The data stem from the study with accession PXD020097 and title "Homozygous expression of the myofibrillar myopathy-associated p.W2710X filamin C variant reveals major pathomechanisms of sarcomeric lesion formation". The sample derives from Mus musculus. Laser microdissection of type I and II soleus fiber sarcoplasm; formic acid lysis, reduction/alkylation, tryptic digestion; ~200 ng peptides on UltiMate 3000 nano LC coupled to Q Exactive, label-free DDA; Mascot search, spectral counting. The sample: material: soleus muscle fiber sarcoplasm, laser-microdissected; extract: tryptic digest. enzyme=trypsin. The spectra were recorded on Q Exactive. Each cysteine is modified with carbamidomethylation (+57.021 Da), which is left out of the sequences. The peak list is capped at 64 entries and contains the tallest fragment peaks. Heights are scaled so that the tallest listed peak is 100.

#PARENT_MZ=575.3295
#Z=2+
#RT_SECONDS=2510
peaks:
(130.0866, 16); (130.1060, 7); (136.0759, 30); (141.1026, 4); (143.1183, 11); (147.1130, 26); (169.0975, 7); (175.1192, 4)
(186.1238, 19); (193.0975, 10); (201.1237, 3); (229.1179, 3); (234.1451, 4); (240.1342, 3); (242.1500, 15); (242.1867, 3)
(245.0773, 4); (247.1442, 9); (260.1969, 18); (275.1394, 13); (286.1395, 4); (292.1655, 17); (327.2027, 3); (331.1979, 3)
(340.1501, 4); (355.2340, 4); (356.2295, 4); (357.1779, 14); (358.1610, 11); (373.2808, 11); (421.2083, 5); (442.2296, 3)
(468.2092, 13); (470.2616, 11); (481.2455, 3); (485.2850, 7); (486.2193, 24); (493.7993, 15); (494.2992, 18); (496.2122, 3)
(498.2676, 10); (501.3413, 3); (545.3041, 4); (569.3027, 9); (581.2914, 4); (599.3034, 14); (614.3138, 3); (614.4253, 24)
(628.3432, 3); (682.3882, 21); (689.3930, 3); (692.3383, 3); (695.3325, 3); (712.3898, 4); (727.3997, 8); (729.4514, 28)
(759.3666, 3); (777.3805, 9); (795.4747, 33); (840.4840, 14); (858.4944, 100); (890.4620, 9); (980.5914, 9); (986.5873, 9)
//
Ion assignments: y1 +K = 147.11 | y2 +L = 260.20 | y3 +I = 373.28 | y4 +Q = 501.34 | y5 +L = 614.43 | y6 +D = 729.45 | y7 +E = 858.49 | y8 +K = 986.59 | y8++ = 493.80 | b2 +YK = 292.17 | b3 +E = 421.21 | b6 +DLQ = 777.38 | b7 +I = 890.46 | y1-NH3 = 130.09 | y2-H2O = 242.19 | y7-H2O = 840.48 | y8-NH3++ = 485.29 | b2-NH3 = 275.14 | b6-H2O = 759.37 | internal-DL-CO = 201.12 | internal-DL = 229.12 | internal-LQ = 242.15 | internal-ED = 245.08 | internal-EDL-H2O = 340.15 | internal-LQI = 355.23 | internal-DLQ = 357.18 | internal-EDL = 358.16 | internal-DLQI = 470.26 | internal-EDLQ = 486.22 | imm Y = 136.08 | y8++ M+1 = 494.30
Interpretation: YKEDLQILK
Confidence: 0.99
Modifications: none
Chemical formula: C53H88N12O16
Theoretical neutral mass: 1148.6441 Da
Precursor mass error: +0.3 ppm
Share of listed intensity explained: 66%
Cleavages seen: 8 of 8
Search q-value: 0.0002
Taxon: Mus musculus
Order taken from the database: none